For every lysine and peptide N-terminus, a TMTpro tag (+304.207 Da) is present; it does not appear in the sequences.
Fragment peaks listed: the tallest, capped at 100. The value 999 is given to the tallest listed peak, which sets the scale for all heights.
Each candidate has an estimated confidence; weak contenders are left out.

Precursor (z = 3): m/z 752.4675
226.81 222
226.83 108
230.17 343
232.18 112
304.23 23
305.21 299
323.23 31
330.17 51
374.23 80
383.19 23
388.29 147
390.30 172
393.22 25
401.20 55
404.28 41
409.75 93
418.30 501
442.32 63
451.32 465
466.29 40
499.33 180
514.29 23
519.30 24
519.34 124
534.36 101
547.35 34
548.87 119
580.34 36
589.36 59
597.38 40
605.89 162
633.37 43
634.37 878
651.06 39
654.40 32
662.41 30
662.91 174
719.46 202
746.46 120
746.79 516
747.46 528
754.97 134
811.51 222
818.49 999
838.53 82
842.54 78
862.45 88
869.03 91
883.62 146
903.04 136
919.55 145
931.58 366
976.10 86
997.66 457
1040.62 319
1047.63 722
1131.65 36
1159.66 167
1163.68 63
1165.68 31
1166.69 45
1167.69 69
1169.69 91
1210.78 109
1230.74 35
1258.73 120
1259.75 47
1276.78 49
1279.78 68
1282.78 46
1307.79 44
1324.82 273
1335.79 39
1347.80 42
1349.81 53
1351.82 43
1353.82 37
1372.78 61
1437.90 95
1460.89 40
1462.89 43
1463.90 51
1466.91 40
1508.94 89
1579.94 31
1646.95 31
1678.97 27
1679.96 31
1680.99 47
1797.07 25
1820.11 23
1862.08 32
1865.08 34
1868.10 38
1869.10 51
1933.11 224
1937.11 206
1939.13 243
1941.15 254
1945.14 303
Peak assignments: 451.32 [y1+ +K]; 883.62 [y2+ +K]; 442.32 [y2++]; 997.66 [y3+ +N]; 499.33 [y3++]; 548.87 [y4++ +V]; 1210.78 [y5+ +N]; 605.89 [y5++]; 1324.82 [y6+ +N]; 662.91 [y6++]; 1437.90 [y7+ +I]; 719.46 [y7++]; 1508.94 [y8+ +A]; 754.97 [y8++]; 811.51 [y9++ +L]; 869.03 [y10++ +D]; 919.55 [y11++ +T]; 418.30 [b1+ +L]; 519.34 [b2+ +T]; 634.37 [b3+ +D]; 747.46 [b4+ +L]; 818.49 [b5+ +A]; 931.58 [b6+ +I]; 1159.66 [b8+ +NN]; 1258.73 [b9+ +V]; 1372.78 [b10+ +N]; 903.04 [b11++ +K]; 597.38 [y5-NH3++]; 1307.79 [y6-NH3+]; 654.40 [y6-NH3++]; 390.30 [a1+]; 1230.74 [a9+]; 746.46 [prec-H2O+++]; 746.79 [prec-NH3+++]; 330.17 [internal TDL]; 401.20 [internal TDLA]; 547.35 [internal NK]; 305.21 [cleaved tag]
Putative peptide: LTDLAINNVNKK, 0.50 / LTDLALNNVNKK, 0.50
The sequence fits with Ile and with Leu.
Neutral mass: 2254.381 Da

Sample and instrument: Proteins were subjected to digestion with trypsin. Recorded on Orbitrap Fusion Lumos.